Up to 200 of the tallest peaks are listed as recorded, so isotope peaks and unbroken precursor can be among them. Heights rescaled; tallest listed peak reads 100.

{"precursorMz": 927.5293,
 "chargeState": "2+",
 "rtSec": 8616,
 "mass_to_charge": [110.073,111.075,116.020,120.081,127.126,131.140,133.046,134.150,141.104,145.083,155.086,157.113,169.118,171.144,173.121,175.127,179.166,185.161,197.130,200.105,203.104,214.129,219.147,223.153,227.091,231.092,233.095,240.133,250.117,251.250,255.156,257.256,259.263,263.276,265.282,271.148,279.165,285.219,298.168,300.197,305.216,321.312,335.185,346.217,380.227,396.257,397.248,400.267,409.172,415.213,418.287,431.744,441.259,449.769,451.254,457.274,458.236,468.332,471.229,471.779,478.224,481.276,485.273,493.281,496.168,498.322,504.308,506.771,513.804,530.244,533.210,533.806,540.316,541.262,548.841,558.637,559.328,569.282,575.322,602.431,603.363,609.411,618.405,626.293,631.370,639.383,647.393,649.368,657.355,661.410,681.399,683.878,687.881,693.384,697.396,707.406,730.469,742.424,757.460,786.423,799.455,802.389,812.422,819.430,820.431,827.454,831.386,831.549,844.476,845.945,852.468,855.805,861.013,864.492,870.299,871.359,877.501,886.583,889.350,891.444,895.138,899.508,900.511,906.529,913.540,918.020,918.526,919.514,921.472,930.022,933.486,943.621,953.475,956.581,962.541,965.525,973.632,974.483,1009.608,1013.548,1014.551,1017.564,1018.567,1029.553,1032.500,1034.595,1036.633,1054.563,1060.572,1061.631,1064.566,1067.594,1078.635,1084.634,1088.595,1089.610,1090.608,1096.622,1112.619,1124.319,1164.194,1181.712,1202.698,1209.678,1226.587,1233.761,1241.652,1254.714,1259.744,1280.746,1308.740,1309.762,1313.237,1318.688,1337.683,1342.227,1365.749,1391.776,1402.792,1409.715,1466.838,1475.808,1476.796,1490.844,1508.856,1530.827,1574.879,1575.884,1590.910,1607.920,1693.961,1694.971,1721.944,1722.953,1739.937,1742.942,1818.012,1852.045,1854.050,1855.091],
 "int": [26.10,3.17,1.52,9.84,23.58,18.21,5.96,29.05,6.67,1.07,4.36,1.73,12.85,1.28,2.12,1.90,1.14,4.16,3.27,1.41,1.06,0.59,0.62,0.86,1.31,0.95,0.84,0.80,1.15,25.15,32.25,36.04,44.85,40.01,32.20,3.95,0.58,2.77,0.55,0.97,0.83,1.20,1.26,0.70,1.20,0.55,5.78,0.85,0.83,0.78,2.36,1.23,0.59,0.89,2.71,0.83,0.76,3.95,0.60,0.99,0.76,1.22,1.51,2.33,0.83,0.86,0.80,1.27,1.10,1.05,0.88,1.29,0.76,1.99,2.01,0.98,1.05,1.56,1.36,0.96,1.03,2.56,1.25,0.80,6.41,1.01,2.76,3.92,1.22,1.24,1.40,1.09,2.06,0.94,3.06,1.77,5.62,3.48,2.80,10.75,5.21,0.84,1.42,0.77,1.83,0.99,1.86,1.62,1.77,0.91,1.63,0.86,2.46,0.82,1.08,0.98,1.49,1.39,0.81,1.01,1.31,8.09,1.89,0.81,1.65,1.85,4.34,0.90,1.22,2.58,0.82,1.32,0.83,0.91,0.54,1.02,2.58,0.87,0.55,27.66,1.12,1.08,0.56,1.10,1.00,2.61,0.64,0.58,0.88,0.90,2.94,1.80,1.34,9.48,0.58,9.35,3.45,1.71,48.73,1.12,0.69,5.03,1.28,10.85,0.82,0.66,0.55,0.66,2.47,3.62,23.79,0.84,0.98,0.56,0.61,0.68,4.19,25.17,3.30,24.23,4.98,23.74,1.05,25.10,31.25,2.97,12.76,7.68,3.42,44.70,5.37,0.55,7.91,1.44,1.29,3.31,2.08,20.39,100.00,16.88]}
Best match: [TMTpro]-ALC[Carbamidomethyl]HLNVPVTVVLD (0.99)
Theoretical neutral mass: 1853.0405 Da; Error: +1.9 ppm; Share of listed intensity explained: 44%; Cleavages seen: 10 of 13; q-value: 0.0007; Measured neutral mass: 1853.044 Da; Termini: one end was not made by the enzyme
What each peak is: 110.073 (imm(H)), 111.075 (imm(H) iso1), 127.126 (reporter ion), 131.140 (reporter ion), 134.150 (reporter ion), 305.216 (whole tag), 649.368 (b3), 742.424 (y7), 786.423 (b4), 861.013 (b13^2), 899.508 (b5), 900.511 (b5 iso1), 918.526 (precursor-H2O^2), 1013.548 (b6), 1014.551 (b6 iso1), 1112.619 (b7), 1209.678 (b8), 1280.746 (a9), 1308.740 (b9), 1391.776 (b10-H2O), 1490.844 (b11-H2O), 1508.856 (b11), 1590.910 (b12-NH3), 1607.920 (b12), 1854.050 (precursor)

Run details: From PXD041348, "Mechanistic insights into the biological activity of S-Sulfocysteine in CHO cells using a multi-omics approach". Biological source: Cricetulus griseus. Sample details: run type: fraction series; strain: CHO-K1 GS; material: cells; extract: tryptic peptides, high pH reversed-phase fraction; fraction: fraction 3. Proteolysis was carried out with trypsin. Run on timsTOF Pro.